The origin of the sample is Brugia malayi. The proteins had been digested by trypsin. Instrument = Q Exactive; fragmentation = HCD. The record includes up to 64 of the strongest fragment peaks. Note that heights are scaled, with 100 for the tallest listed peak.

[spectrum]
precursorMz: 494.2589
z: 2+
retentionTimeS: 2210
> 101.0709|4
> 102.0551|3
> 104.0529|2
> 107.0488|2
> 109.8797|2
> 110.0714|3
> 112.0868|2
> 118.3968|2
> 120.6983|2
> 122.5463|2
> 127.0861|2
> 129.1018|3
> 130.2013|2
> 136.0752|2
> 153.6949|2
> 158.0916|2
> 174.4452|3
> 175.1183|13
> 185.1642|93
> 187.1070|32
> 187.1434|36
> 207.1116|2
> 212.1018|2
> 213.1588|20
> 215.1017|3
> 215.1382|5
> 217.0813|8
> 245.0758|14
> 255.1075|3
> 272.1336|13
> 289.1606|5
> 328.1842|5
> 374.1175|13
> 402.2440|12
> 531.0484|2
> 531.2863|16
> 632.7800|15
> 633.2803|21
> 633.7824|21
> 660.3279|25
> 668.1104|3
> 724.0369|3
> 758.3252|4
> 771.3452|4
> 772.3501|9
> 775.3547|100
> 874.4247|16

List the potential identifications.
1. LVDEEINR, 99%

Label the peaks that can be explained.
y1+ (175.1183), y2+ (289.1606), y3+ (402.2440), y4+ (531.2863), y5+ (660.3279), y6+ (775.3547), y7+ (874.4247), b2+ (213.1588), b3+ (328.1842), y1-NH3+ (158.0916), y2-NH3+ (272.1336), y6-NH3+ (758.3252), a2+ (185.1642), VD-CO internal (187.1070), VD internal (215.1017), DE-CO internal (217.0813), DE internal (245.0758), DEE internal (374.1175), imm. E (102.0551), imm. R-NH3 (112.0868)

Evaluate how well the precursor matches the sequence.
The deviation from the calculated m/z of 494.2589 is 0.0 ppm.

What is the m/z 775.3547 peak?
The m/z 775.3547 peak is y6+, meaning the last 6 residues (DEEINR), charge 1+.

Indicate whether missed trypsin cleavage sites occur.
Zero missed sites.